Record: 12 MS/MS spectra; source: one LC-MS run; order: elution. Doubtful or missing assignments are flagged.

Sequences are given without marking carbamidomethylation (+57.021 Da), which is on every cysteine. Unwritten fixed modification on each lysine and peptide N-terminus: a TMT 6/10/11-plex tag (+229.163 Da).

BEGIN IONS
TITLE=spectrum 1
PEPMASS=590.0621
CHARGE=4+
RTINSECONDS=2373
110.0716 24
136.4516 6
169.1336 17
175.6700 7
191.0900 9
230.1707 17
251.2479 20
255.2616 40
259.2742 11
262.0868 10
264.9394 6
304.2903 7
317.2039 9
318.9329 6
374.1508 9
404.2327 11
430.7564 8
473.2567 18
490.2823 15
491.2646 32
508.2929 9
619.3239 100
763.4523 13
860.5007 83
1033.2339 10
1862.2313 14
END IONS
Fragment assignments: 763.4523 y5 | 860.5007 y6 | 430.7564 y6++ | 317.2039 b1 | 404.2327 b2 | 491.2646 b3 | 619.3239 b4 | 490.2823 y7-H2O++ | 473.2567 b3-H2O | 262.0868 internal-TC | 374.1508 internal-CNV | 110.0716 H immonium | 230.1707 whole tag
What it could be: {"SSSQPVTCNVAHPATNTK": "90%"}
Matched intensity: 68%; Precursor neutral mass: 2356.219 Da; Order not shown by the fragments: P5-H12, A14-K18

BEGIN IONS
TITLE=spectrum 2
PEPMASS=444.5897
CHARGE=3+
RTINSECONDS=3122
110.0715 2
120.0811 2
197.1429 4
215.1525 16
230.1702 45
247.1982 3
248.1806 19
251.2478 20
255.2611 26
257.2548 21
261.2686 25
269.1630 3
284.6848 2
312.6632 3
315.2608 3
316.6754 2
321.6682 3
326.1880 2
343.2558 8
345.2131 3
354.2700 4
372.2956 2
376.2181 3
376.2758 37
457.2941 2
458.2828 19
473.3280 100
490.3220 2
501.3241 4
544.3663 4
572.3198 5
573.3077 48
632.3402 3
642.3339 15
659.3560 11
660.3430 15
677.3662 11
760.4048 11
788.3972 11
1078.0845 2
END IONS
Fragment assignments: 376.2758 y1 | 473.3280 y2 | 544.3663 y3 | 343.2558 b1 | 458.2828 b2 | 573.3077 b3 | 660.3430 b4 | 788.3972 b5 | 642.3339 b4-H2O | 315.2608 a1 | 760.4048 a5 | 230.1702 whole tag
What it could be: {"LN[+0.9840]DSQAPK": "98%"}
Matched intensity: 61%; From protein: Immunoglobulin G-binding protein A (spa, P38507); Species: Staphylococcus aureus; Precursor neutral mass: 1330.747 Da; Order not shown by the fragments: none

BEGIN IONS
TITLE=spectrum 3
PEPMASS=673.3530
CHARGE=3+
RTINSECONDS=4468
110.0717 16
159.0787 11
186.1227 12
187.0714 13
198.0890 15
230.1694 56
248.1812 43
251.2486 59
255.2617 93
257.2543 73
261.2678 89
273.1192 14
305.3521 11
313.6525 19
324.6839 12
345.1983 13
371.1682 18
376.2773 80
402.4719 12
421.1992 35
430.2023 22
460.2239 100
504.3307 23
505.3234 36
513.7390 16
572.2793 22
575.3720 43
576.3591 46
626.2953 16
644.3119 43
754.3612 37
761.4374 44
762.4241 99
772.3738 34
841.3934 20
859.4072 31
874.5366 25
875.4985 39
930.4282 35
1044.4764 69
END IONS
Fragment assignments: 376.2773 y1 | 505.3234 y2 | 576.3591 y3 | 762.4241 y5 | 875.4985 y6 | 345.1983 b1 | 460.2239 b2 | 644.3119 b4 | 772.3738 b5 | 859.4072 b6 | 930.4282 b7 | 1044.4764 b8 | 626.2953 b4-H2O | 754.3612 b5-H2O | 841.3934 b6-H2O | 159.0787 internal-SA | 187.0714 internal-GE | 273.1192 internal-SAN | 230.1694 whole tag
What it could be: {"DDPSQSANVLGEAQ[+0.9840]K": "98%"}
Matched intensity: 53%; From protein: Immunoglobulin G-binding protein A (spa, P38507); Species: Staphylococcus aureus; Precursor neutral mass: 2017.037 Da; Order not shown by the fragments: P3-S4, G11-E12

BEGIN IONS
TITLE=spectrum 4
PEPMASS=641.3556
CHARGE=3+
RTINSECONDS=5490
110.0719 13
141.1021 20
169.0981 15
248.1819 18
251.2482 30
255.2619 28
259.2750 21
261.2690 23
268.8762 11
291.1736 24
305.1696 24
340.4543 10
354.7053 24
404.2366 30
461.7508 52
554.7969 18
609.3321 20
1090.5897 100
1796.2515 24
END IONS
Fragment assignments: 609.3321 b3 | 305.1696 b3++ | 354.7053 b4++ | 404.2366 b5++ | 461.7508 b6++ | 554.7969 b8++ | 1090.5897 b8-H2O | 141.1021 internal-PA-CO | 169.0981 internal-PA | 110.0719 H immonium
What it could be: {"QNHVVDVSVAVSTPAGL": "85%", "other": "15%"}
Matched intensity: 63%; From protein: Dihydrolipoyllysine-residue acetyltransferase component of pyruvate dehydrogenase complex, mitochondrial (Dlat, Q8BMF4); Species: Mus musculus; Precursor neutral mass: 1921.045 Da; Order not shown by the fragments: Q1-H3, V7-S8, V9-L17

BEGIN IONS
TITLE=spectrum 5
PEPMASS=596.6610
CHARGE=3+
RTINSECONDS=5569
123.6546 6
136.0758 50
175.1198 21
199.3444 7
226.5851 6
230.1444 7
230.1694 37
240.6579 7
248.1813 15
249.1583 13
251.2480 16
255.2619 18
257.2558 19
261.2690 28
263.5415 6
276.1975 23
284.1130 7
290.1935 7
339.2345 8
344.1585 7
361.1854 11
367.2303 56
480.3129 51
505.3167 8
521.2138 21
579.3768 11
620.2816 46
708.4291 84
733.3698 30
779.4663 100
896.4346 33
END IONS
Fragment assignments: 175.1198 y1 | 361.1854 y3 | 521.2138 y4 | 620.2816 y5 | 733.3698 y6 | 896.4346 y7 | 367.2303 b1 | 480.3129 b2 | 240.6579 b2++ | 579.3768 b3 | 290.1935 b3++ | 708.4291 b4 | 779.4663 b5 | 344.1585 y3-NH3 | 339.2345 a1 | 136.0758 Y immonium | 230.1694 whole tag
What it could be: {"HLVEALYLVCGER": "99%"}
Matched intensity: 77%; Precursor neutral mass: 1786.961 Da; Order not shown by the fragments: G11-E12

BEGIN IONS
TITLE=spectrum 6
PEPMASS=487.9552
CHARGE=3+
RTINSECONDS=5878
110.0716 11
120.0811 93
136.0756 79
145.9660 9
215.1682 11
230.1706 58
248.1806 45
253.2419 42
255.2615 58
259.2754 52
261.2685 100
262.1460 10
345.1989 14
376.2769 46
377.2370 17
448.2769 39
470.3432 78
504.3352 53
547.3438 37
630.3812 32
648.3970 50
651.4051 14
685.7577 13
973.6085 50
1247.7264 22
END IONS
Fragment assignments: 376.2769 y1 | 504.3352 y2 | 651.4051 y3 | 377.2370 b1 | 448.2769 b2 | 547.3438 b3 | 648.3970 b4 | 630.3812 b4-H2O | 120.0811 F immonium | 136.0756 Y immonium | 230.1706 whole tag
What it could be: {"FAVTYFQK": "99%"}
Matched intensity: 50%; From protein: Unconventional myosin-VIIb (Myo7b, Q99MZ6); Species: Mus musculus; Precursor neutral mass: 1460.844 Da; Order not shown by the fragments: none

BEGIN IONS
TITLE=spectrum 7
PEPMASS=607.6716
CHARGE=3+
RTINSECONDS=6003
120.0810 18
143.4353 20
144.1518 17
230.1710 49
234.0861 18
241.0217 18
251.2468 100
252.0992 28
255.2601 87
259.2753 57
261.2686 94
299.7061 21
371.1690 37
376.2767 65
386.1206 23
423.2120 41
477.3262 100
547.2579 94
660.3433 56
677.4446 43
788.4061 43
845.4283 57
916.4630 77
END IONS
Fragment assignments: 376.2767 y1 | 477.3262 y2 | 677.4446 y4 | 547.2579 b3 | 660.3433 b4 | 788.4061 b5 | 845.4283 b6 | 916.4630 b7 | 230.1710 whole tag
What it could be: {"N[+0.9840]SDIQGALDSITK": "95%"}
Matched intensity: 50%; From protein: Laminin subunit beta-1 (Lamb1, P02469); Species: Mus musculus; Precursor neutral mass: 1819.993 Da; Order not shown by the fragments: N1-D3, L8-D9, S10-I11

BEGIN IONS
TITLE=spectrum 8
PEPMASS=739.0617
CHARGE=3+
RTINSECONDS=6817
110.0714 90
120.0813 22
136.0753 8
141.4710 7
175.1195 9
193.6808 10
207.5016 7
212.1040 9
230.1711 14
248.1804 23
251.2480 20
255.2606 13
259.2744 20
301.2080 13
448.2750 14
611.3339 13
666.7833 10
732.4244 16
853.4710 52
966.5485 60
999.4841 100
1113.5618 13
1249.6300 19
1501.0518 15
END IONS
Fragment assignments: 175.1195 y1 | 999.4841 y8 | 1249.6300 y10 | 301.2080 b1 | 448.2750 b2 | 611.3339 b3 | 853.4710 b5 | 966.5485 b6 | 212.1040 internal-PN | 110.0714 H immonium | 120.0813 F immonium | 136.0753 Y immonium | 230.1711 whole tag
What it could be: {"AFYEILHLPNLNEEQR": "90%"}
Matched intensity: 74%; From protein: Immunoglobulin G-binding protein A (spa, P38507); Species: Staphylococcus aureus; Precursor neutral mass: 2214.163 Da; Order not shown by the fragments: E4-I5, H7-L8, P9-Q15

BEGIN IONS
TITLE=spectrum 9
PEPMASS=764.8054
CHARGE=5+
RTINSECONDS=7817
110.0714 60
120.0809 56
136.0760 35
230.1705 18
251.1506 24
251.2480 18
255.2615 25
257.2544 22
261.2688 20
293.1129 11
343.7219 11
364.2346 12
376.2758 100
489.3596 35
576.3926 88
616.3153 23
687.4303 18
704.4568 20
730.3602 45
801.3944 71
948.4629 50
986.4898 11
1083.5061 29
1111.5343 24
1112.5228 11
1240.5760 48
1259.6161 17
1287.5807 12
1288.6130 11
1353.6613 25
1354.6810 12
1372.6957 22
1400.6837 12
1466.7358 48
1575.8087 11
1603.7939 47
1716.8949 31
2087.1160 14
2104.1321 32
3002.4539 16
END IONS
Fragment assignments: 376.2758 y1 | 489.3596 y2 | 576.3926 y3 | 704.4568 y4 | 2104.1321 y16 | 616.3153 b3 | 730.3602 b4 | 801.3944 b5 | 948.4629 b6 | 1111.5343 b7 | 1240.5760 b8 | 1353.6613 b9 | 1466.7358 b10 | 1603.7939 b11 | 1716.8949 b12 | 687.4303 y4-NH3 | 343.7219 y4-H2O++ | 2087.1160 y16-NH3 | 1575.8087 a11 | 251.1506 internal-LH | 293.1129 internal-YE | 364.2346 internal-ILH | 110.0714 H immonium | 120.0809 F immonium | 136.0760 Y immonium | 230.1705 whole tag
What it could be: {"EQQ[+0.9840]NAFYEILHLPNLTEEQRN[+0.9840]GFIQSLK": "35%", "EQ[+0.9840]QNAFYEILHLPNLTEEQRN[+0.9840]GFIQSLK": "30%", "EQQ[+0.9840]NAFYEILHLPNLTEEQ[+0.9840]RNGFIQSLK": "5%", "EQQ[+0.9840]NAFYEILHLPN[+0.9840]LTEEQRNGFIQSLK": "5%", "other": "25%"}
From protein: Immunoglobulin G-binding protein A (spa, P38507); Species: Staphylococcus aureus; Precursor neutral mass: 3818.991 Da

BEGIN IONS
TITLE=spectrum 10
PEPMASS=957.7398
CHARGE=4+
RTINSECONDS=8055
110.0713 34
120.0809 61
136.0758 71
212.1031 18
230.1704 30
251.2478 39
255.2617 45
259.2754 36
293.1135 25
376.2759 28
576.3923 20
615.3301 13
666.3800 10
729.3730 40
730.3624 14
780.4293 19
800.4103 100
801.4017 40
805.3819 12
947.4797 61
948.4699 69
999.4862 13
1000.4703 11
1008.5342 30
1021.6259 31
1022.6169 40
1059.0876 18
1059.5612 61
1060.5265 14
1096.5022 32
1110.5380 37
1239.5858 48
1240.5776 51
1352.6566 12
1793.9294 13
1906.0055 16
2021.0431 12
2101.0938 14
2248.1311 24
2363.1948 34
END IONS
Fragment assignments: 376.2759 y1 | 576.3923 y3 | 1021.6259 y7 | 1793.9294 y13 | 2021.0431 y15 | 1059.5612 y16++ | 2363.1948 y18 | 615.3301 b3 | 729.3730 b4 | 800.4103 b5 | 947.4797 b6 | 1110.5380 b7 | 1239.5858 b8 | 2101.0938 y16-NH3 | 212.1031 internal-PN | 293.1135 internal-YE | 120.0809 F immonium | 136.0758 Y immonium | 230.1704 whole tag
What it could be: {"EQQNAFYEILNMPNLN[+0.9840]EEQRN[+0.9840]GFIQSLK": "30%", "EQQNAFYEILNMPNLNEEQ[+0.9840]RN[+0.9840]GFIQSLK": "25%", "EQQNAFYEILNMPNLNEEQRN[+0.9840]GFIQ[+0.9840]SLK": "15%", "EQQNAFYEILNMPN[+0.9840]LNEEQRN[+0.9840]GFIQSLK": "15%", "other": "15%"}
From protein: Immunoglobulin G-binding protein A (spa, P38507); Species: Staphylococcus aureus; Precursor neutral mass: 3826.930 Da

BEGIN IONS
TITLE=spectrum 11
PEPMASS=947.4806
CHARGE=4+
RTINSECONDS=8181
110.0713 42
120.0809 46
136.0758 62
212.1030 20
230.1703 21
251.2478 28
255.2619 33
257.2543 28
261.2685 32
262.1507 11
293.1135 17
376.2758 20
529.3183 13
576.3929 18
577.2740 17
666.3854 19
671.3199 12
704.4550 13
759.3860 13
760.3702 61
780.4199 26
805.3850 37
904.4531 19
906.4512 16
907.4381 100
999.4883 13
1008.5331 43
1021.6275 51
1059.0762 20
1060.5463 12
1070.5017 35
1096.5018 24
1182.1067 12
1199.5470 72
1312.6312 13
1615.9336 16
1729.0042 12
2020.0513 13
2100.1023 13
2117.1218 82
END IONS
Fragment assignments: 376.2758 y1 | 576.3929 y3 | 704.4550 y4 | 1021.6275 y7 | 2117.1218 y16 | 760.3702 b5 | 907.4381 b6 | 1070.5017 b7 | 1199.5470 b8 | 1312.6312 b9 | 2100.1023 y16-NH3 | 671.3199 b4-H2O | 212.1030 internal-PN | 293.1135 internal-YE | 120.0809 F immonium | 136.0758 Y immonium | 230.1703 whole tag
What it could be: {"DQQ[+0.9840]SAFYEILNMPNLNEEQRN[+0.9840]GFIQSLK": "40%", "DQ[+0.9840]QSAFYEILNMPNLNEEQRN[+0.9840]GFIQSLK": "35%", "other": "25%"}
Precursor neutral mass: 3785.893 Da

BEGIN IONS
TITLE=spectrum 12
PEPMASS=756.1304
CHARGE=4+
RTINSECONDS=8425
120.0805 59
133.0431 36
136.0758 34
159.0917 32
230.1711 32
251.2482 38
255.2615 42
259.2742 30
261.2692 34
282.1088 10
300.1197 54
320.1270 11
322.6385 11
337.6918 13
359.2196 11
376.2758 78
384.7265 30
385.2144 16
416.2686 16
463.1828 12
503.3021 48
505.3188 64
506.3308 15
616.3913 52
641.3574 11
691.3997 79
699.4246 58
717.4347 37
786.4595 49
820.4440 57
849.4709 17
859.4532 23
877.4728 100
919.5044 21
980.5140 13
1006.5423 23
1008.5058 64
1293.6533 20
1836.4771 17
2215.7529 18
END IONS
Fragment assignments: 376.2758 y1 | 505.3188 y2 | 691.3997 y3 | 820.4440 y4 | 919.5044 y5 | 1006.5423 y6 | 416.2686 b2 | 503.3021 b3 | 616.3913 b4 | 717.4347 b5 | 877.4728 b6 | 1008.5058 b7 | 1293.6533 b10 | 337.6918 y3-NH3++ | 699.4246 b5-H2O | 859.4532 b6-H2O | 849.4709 a6 | 980.5140 a7 | 282.1088 internal-PSD-H2O | 300.1197 internal-PSD | 320.1270 internal-N[+0.9840]GF | 463.1828 internal-YPSD | 120.0805 F immonium | 133.0431 C(cam) immonium | 136.0758 Y immonium | 159.0917 W immonium | 230.1711 whole tag
What it could be: {"SVSLTCMIN[+0.9840]GFYPSDISVEWEK": "90%"}
Matched intensity: 77%; Precursor neutral mass: 3020.492 Da; Order not shown by the fragments: S1-V2, I8-G10, F11-I16

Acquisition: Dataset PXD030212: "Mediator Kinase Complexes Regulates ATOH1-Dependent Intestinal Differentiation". The sample material stems from Mus musculus. Conditions of this sample: material: small intestinal organoids. Digestion was done with trypsin. Run on Orbitrap Exploris 480.